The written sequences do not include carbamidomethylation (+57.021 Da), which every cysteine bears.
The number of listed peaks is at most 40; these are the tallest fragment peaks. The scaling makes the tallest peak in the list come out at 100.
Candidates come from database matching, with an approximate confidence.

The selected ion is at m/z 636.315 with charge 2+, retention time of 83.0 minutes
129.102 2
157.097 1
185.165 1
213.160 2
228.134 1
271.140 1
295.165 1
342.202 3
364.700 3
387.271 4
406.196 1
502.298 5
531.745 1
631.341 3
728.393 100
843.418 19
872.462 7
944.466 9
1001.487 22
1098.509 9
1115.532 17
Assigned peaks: y3 +VIR at 387.271, y4 +D at 502.298, y5 +E at 631.341, y6 +P at 728.393, y6++ at 364.700, y7 +D at 843.418, y8 +T at 944.466, y9 +G at 1001.487, y10 +N at 1115.532, b1 +[Carbamyl]-L at 157.097, b2 +N at 271.140, y10-NH3 at 1098.509, a1 at 129.102, int VI-CO at 185.165, int VI at 213.160
Rank 1: [Carbamyl]-LNGTDPEDVIR (confidence 85%); something else (confidence 15%)
Chemical formula: C52H86N16O21
Intensity explained: 93%
Bond coverage: 8 of 10
Measured neutral mass: 1270.615 Da
Order taken from the database: V9-R11

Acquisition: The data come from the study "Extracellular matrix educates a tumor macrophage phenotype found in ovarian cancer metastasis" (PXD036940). Sample: Homo sapiens. Conditions of this sample: clinical group: ovarian cancer metastasis; extract: ECM enrichment, urea solubilization, trypsin digest. Proteins were subjected to digestion with trypsin. Which instrument? Q Exactive.